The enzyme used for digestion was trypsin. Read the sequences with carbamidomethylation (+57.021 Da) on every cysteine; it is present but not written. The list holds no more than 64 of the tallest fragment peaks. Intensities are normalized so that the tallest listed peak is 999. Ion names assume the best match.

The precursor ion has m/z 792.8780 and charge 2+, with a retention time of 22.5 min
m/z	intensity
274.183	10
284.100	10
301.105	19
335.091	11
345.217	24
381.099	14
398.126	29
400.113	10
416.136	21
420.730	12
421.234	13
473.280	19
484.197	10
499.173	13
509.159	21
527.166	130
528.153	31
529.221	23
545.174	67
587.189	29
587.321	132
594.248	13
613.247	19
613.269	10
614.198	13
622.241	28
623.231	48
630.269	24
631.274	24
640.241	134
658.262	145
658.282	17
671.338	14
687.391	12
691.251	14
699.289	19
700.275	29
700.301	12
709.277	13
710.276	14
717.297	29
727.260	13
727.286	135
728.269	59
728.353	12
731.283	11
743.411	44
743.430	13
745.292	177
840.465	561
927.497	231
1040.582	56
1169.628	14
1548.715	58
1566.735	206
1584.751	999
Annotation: 274.183 y2 +VR, 345.217 y3 +A, 473.280 y4 +Q, 587.321 y5 +N, 743.411 y7 +GV, 840.465 y8 +P, 420.730 y8 2+, 927.497 y9 +S, 1040.582 y10 +L, 1169.628 y11 +E, 671.338 y13 2+ +GD, 728.353 y14 2+ +N, 416.136 b4, 545.174 b5 +E, 658.262 b6 +L, 745.292 b7 +S, 398.126 b4-H2O, 527.166 b5-H2O, 528.153 b5-NH3, 640.241 b6-H2O, 727.286 b7-H2O, 728.269 b7-NH3, 630.269 a6, 717.297 a7, 1584.751 precursor, 421.234 y8 2+ 13C
Call: ENGDELSPGVNQAVR
Certainty: 99%
Theoretical neutral mass: 1583.7540 Da
Precursor error: -7.9 ppm
Backbone bonds with an ion: 11 of 14